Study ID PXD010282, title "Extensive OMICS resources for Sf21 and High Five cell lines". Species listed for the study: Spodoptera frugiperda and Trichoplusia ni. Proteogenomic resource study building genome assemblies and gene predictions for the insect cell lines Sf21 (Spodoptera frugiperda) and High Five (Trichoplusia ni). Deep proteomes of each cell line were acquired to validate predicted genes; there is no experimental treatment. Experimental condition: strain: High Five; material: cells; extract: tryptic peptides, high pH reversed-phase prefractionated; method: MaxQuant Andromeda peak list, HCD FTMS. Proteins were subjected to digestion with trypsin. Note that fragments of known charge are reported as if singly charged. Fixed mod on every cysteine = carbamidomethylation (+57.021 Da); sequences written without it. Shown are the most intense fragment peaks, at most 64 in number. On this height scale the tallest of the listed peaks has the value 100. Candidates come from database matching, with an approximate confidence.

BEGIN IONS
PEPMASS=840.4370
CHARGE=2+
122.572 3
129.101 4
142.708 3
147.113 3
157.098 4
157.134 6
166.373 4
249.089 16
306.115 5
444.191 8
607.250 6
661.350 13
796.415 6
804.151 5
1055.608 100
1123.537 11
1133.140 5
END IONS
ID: GVM(ox)TGYPLAINATDIK [high]
Mods: oxidation on M3
Elemental formula: C74H122N18O24S
Calculated monoisotopic mass: 1678.8600 Da
Precursor mass error: -0.3 ppm
Share of listed intensity explained: 77%
Backbone bonds with an ion: 4 of 15
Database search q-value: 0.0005
Protein: Multifunctional methyltransferase subunit TRM112-like protein (LOC113496439, A0A7E5VTI5)
Species: Trichoplusia ni
What each peak is: a2 at 129.10; y1 at 147.11; b2 at 157.10; internal M(ox)T at 249.09; b5-H2O at 444.19; b6-H2O at 607.25; y6 at 661.35; y10 at 1055.61